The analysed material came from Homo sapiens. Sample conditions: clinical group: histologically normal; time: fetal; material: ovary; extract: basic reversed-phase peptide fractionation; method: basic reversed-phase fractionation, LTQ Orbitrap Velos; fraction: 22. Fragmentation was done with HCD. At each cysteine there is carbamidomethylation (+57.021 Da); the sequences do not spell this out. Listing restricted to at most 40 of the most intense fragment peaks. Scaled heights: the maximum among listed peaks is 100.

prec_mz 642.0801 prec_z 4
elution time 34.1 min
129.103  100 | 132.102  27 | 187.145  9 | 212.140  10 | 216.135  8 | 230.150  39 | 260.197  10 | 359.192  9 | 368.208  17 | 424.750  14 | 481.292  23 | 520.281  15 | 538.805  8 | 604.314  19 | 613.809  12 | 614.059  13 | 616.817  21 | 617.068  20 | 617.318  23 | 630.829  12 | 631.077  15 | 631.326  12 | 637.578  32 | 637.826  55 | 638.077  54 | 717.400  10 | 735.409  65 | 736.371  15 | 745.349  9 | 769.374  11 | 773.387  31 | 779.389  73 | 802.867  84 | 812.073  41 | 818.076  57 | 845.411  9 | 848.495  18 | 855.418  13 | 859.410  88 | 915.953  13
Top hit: TKENEELTRICDDLISKMEKI (prob. 0.90)
Formula: C107H185N29O39S2; Precursor mass error: +3.4 ppm; Matched intensity: 73%; Bond coverage: 10 of 20; Protein: Transforming acidic coiled-coil-containing protein 3 (TACC3, Q9Y6A5); Position in protein: 818-838; Protein's organism: Homo sapiens; Stretches of unproven order: N4-D12, S16-K17, M18-E19
Matched peaks:
y1 132.102
b2-H2O 212.140
int. SK 216.135
b2 230.150
y2 260.197
b3 359.192
y6²⁺ 368.208
y7²⁺ 424.750
y8²⁺ 481.292
y4 520.281
y9²⁺ 538.805
y20⁴⁺ 616.817
y20⁴⁺ M+1 617.068
y20⁴⁺ M+2 617.318
parent-H2O⁴⁺ 637.578
parent-NH3⁴⁺ 637.826
parent-NH3⁴⁺ M+1 638.077
y6-H2O 717.400
y6 735.409
y18³⁺ 736.371
b12²⁺ 745.349
b19³⁺ 769.374
y19³⁺ 779.389
b13²⁺ 802.867
b20³⁺ 812.073
y7 848.495
b14²⁺ 859.410
b15²⁺ 915.953